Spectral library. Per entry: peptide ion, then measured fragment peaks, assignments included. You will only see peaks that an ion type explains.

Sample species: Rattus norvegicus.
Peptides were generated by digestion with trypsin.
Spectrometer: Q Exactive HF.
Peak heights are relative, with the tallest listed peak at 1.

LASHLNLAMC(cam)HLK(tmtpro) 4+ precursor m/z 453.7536
1. 110.071 1.00 [immonium H]
2. 157.134 0.13 [a2]
3. 185.128 0.05 [b2]
4. 197.103 0.06 [int SH-CO]
5. 200.139 0.04 [int LN-CO]
6. 223.155 0.09 [int HL-CO]
7. 225.098 0.23 [int SH]
8. 228.134 0.10 [int LN]
9. 251.150 0.09 [int HL]
10. 278.125 0.10 [int ASH-H2O]
11. 296.135 0.20 [int ASH]
12. 298.097 0.06 [int C(cam)H]
13. 299.172 0.06 [int NLA]
14. 305.215 0.08 [tag ion]
15. 338.183 0.06 [int SHL]
16. 381.225 0.05 [a4]
17. 391.209 0.03 [b4-H2O]
18. 409.220 0.09 [b4]
19. 429.137 0.05 [int MC(cam)H]
20. 451.320 0.64 [y1]
21. 564.404 0.52 [y2]
22. 608.351 0.03 [a6]
23. 636.346 0.14 [b6]
24. 701.463 0.41 [y3]
25. 844.466 0.04 [y4-NH3]
26. 861.494 0.23 [y4]
27. 992.534 0.16 [y5]
28. 1063.571 0.17 [y6]
29. 1176.654 0.07 [y7]
30. 1273.683 0.06 [y8-NH3]
31. 1290.698 0.17 [y8]
32. 1403.784 0.18 [y9]
33. 1540.838 0.07 [y10]
34. 1627.874 0.04 [y11]
Match probability: 0.99